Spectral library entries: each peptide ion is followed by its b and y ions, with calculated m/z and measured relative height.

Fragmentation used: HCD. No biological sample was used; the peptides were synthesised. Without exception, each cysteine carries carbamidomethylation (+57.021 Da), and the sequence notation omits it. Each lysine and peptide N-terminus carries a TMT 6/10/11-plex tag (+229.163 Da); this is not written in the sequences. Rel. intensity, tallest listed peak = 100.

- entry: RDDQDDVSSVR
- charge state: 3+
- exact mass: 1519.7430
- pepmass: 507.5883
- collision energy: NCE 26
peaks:
175.1190	14% (y1)
251.1528	14% (b2++)
308.6662	100% (b3++)
361.2194	3% (y3)
372.6955	5% (b4++)
430.2090	31% (b5++)
448.2514	13% (y4)
487.7225	39% (b6++)
537.2567	6% (b7++)
547.3198	20% (y5)
580.7727	3% (b8++)
616.3252	2% (b3)
624.2887	12% (b9++)
662.3468	19% (y6)
673.8229	7% (b10++)
777.3737	4% (y7)
905.4323	35% (y8)
1020.4592	5% (y9)
$$$$

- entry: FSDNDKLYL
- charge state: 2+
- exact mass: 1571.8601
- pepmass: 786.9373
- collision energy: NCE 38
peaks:
295.1652	3% (y2)
377.2386	39% (b1)
464.2707	16% (b2)
579.2976	79% (b3)
583.3163	75% (b6++)
639.8583	67% (b7++)
693.3405	11% (b4)
721.3900	40% (b8++)
765.5072	65% (y4)
808.3675	100% (b5)
880.5341	8% (y5)
994.5771	25% (y6)
1109.6040	8% (y7)
1196.6360	20% (y8)
$$$$

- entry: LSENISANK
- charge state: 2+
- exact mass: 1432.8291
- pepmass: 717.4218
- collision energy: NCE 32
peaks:
343.2543	79% (b1)
376.2757	37% (y1)
430.2863	27% (b2)
490.3187	36% (y2)
559.3289	42% (b3)
561.3558	36% (y3)
648.3878	100% (y4)
673.3718	61% (b4)
761.4719	29% (y5)
786.4559	54% (b5)
873.4879	29% (b6)
875.5148	42% (y6)
944.5250	20% (b7)
1004.5574	22% (y7)
1058.5680	25% (b8)
1091.5895	91% (y8)
$$$$

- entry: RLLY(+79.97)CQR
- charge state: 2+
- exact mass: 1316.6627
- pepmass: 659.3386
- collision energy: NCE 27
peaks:
175.1190	72% (y1)
303.1775	12% (y2)
386.2713	100% (b1)
463.2082	11% (y3)
499.3554	17% (b2)
572.2828	25% (b6++)
612.4395	18% (b3)
706.2379	15% (y4)
819.3219	14% (y5)
855.4691	5% (b4)
932.4059	34% (y6)
1143.5583	13% (b6)
$$$$

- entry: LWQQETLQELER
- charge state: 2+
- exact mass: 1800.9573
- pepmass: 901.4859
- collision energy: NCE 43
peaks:
175.1190	84% (y1)
304.1616	14% (y2)
343.2543	100% (b1)
417.2456	25% (y3)
529.3336	32% (b2)
546.2882	14% (y4)
657.3922	29% (b3)
785.4507	18% (b4)
787.4308	9% (y6)
888.4785	21% (y7)
914.4933	27% (b5)
1015.5410	21% (b6)
1017.5211	6% (y8)
1128.6251	7% (b7)
1145.5797	13% (y9)
1273.6383	8% (y10)
1459.7175	17% (y11)
$$$$

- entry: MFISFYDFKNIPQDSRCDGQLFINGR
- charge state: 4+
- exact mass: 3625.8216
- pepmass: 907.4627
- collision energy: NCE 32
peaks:
711.8489	100% (y12++)
832.0989	50% (y19+++)
876.4652	17% (b10++)
881.9181	17% (y15++)
904.4999	17% (y8)
908.4503	58% (b18+++)
933.0072	25% (b11++)
1103.0764	50% (b14++)
1133.5538	33% (b7)
$$$$

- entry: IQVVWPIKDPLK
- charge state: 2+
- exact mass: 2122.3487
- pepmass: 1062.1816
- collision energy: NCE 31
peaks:
343.2543	17% (b1)
376.2757	14% (y1)
471.3128	19% (b2)
489.3598	2% (y2)
570.3813	26% (b3)
586.4125	100% (y3)
634.9208	10% (y7++)
669.4497	51% (b4)
701.4395	8% (y4)
727.9604	11% (y8++)
769.4789	33% (b9++)
777.4946	3% (y9++)
855.5290	44% (b5)
874.5474	6% (b11++)
891.0581	6% (y11++)
1058.6974	8% (y5)
1065.6658	4% (b7)
1268.8342	52% (y7)
1422.9237	5% (b8)
1454.9136	26% (y8)
1537.9507	48% (b9)
1553.9819	10% (y9)
1653.0504	3% (y10)
1781.1090	4% (y11)
$$$$

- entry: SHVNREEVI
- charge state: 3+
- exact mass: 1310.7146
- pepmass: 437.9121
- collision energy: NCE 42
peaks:
132.1019	36% (y1)
227.6342	26% (b2++)
231.1703	6% (y2)
277.1684	6% (b3++)
317.2022	57% (b1)
334.1899	13% (b4++)
412.2404	31% (b5++)
454.2611	100% (b2)
476.7617	36% (b6++)
541.2830	50% (b7++)
553.3296	18% (b3)
645.3566	3% (y5)
667.3725	8% (b4)
759.3995	10% (y6)
858.4680	4% (y7)
995.5269	2% (y8)
$$$$

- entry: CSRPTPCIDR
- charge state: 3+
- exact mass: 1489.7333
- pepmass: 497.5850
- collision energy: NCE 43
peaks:
175.1190	100% (y1)
202.1186	2% (y3++)
290.1459	3% (y2)
317.1706	16% (b3++)
330.6603	8% (y5++)
390.2009	18% (b1)
403.2299	8% (y3)
416.2209	20% (b5++)
477.2329	17% (b2)
544.7626	20% (b7++)
551.2771	4% (y9++)
563.2606	12% (y4)
601.3046	3% (b8++)
658.8181	14% (b9++)
660.3134	49% (y5)
761.3610	5% (y6)
858.4138	24% (y7)
$$$$

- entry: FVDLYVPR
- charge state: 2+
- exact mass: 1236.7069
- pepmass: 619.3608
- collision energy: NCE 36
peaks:
175.1190	100% (y1)
272.1717	29% (y2)
371.2401	4% (y3)
377.2386	17% (b1)
476.3070	10% (b2)
534.3035	6% (y4)
591.3340	88% (b3)
647.3875	89% (y5)
704.4180	68% (b4)
762.4145	14% (y6)
861.4828	22% (y7)
867.4814	68% (b5)
966.5498	25% (b6)
1063.6025	18% (b7)
$$$$

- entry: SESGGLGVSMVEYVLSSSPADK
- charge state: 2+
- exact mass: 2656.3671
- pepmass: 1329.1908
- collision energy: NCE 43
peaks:
317.2022	20% (b1)
376.2757	100% (y1)
446.2448	33% (b2)
491.3027	17% (y2)
533.2769	16% (b3)
562.3398	5% (y3)
590.2983	26% (b4)
647.3198	40% (b5)
659.3926	60% (y4)
746.4246	15% (y5)
760.4039	32% (b6)
817.4253	67% (b7)
833.4566	12% (y6)
916.4937	36% (b8)
920.4886	17% (y7)
1003.5258	32% (b9)
1033.5728	9% (y8)
1134.5663	17% (b10)
1233.6346	14% (b11)
1362.6772	19% (b12)
$$$$

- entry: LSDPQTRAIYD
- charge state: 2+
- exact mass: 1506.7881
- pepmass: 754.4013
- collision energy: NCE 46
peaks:
297.1081	5% (y2)
343.2543	16% (b1)
430.2863	14% (b2)
514.2903	2% (b7++)
545.3132	100% (b3)
606.3509	1% (b9++)
637.3304	3% (y5)
642.3660	5% (b4)
738.3781	3% (y6)
770.4246	9% (b5)
866.4366	1% (y7)
871.4723	3% (b6)
963.4894	37% (y8)
$$$$